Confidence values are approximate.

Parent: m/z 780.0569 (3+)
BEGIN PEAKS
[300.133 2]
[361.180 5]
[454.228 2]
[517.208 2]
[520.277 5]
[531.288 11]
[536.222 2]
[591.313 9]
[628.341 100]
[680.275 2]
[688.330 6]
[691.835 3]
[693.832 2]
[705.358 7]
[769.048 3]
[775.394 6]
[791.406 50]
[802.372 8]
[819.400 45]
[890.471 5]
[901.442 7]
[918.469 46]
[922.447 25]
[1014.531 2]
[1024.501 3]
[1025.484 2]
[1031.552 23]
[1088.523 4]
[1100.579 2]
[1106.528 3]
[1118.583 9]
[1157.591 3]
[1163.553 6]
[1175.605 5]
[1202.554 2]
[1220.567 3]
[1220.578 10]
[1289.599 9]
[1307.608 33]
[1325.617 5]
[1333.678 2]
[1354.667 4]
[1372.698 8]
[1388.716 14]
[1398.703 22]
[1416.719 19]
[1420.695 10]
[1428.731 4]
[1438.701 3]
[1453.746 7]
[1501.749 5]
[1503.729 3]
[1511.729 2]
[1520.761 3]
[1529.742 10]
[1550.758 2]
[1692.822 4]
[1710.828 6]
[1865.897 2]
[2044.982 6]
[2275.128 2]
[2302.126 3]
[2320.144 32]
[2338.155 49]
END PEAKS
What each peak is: 361.180: y3 +ADR | 531.288: y5 +GI | 628.341: y6 +P | 791.406: y7 +Y | 922.447: y8 +M | 1106.528: y10 +TT(-h2o) | 1163.553: y11 +G | 1220.578: y12 +G | 1307.608: y13 +S | 1420.695: y14 +L | 520.277: b4 | 591.313: b5 +A | 705.358: b6 +N | 819.400: b7 +N | 918.469: b8 +V | 1031.552: b9 +L | 1118.583: b10 +S | 1175.605: b11 +G | 1333.678: b13 +GT | 1416.719: b14 +T(-h2o) | 1710.828: b16 +MY | 1088.523: y10-H2O | 1202.554: y12-H2O | 1289.599: y13-H2O | 1501.749: y15-H2O | 688.330: b6-NH3 | 802.372: b7-NH3 | 901.442: b8-NH3 | 1014.531: b9-NH3 | 1100.579: b10-H2O | 1157.591: b11-H2O | 1398.703: b14-H2O | 1529.742: b15-H2O | 1692.822: b16-H2O | 890.471: a8 | 1388.716: a14 | 2338.155: precursor | 300.133: int(ANN) | 454.228: int(PGIAD)
Peptide matches:
  KDLYANNVLSGGTT(-h2o)MYPGIADR 85%
  KDLYANNVLSGGT(-h2o)TMYPGIADR 5%
Mods: dehydration on T14; Theoretical neutral mass: 2337.1423 Da; Mass error: +2.8 ppm; Explained intensity: 84%; Bond coverage: 15 of 21; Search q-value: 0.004; Residues whose order the peaks leave open: K1-Y4, G18-I19, A20-R22

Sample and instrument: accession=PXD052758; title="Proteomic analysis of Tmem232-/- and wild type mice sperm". Source organism: Mus musculus. Recorded for this sample: material: sperm from caudal epididymis; time: 8 weeks old; multiplexed genotypes: Tmem232 knockout and wild type. Proteins were subjected to digestion with trypsin. Instrument = timsTOF Pro. Fragment peaks have been charge-reduced to 1+ wherever their charge could be determined.